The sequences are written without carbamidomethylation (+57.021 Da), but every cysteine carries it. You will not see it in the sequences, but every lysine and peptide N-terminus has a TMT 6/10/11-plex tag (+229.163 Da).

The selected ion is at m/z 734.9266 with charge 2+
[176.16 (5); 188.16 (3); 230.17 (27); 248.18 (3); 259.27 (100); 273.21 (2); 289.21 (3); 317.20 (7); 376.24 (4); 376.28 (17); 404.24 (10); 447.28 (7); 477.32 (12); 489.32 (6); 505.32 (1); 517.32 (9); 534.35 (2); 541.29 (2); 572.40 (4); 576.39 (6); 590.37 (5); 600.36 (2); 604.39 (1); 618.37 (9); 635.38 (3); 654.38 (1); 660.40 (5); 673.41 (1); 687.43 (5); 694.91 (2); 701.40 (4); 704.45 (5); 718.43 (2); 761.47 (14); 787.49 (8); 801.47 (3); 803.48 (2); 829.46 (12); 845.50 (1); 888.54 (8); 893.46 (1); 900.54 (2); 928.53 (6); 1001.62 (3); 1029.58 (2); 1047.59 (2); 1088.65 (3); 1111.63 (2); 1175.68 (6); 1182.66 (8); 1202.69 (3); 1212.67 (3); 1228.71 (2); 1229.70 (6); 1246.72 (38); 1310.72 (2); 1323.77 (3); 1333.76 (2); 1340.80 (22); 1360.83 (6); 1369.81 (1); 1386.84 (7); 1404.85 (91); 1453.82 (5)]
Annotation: 376.28 y1 | 477.32 y2 | 576.39 y3 | 704.45 y4 | 317.20 b1 | 404.24 b2 | 517.32 b3 | 618.37 b4 | 893.46 b6 | 687.43 y4-NH3 | 787.49 y5-CH4SO | 888.54 y6-CH4SO | 1001.62 y7-CH4SO | 600.36 b4-H2O | 701.40 b5-CH4SO | 829.46 b6-CH4SO | 928.53 b7-CH4SO | 1029.58 b8-CH4SO | 289.21 a1 | 376.24 a2 | 489.32 a3 | 590.37 a4 | 230.17 intact tag
Interpretation: SSLTM[+15.9949]QVTK - almost certain, 99%
Mods: oxidation on M5 | Chemical formula: C57[13C]8H115N13[15N]2O20S | Cleavages seen: 8 of 8 | Species: Bacillus subtilis | Observed mass: 1467.839 Da | Order not fixed by the main ion series: none

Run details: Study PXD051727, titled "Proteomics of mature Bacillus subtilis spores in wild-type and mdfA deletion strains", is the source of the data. The sample originates from Bacillus subtilis PY79. Sample details: strain: PY79; material: mature spores; extract: high pH reversed-phase peptide fraction; fraction: 5. Proteolysis was carried out with trypsin. Data were collected on Orbitrap Fusion.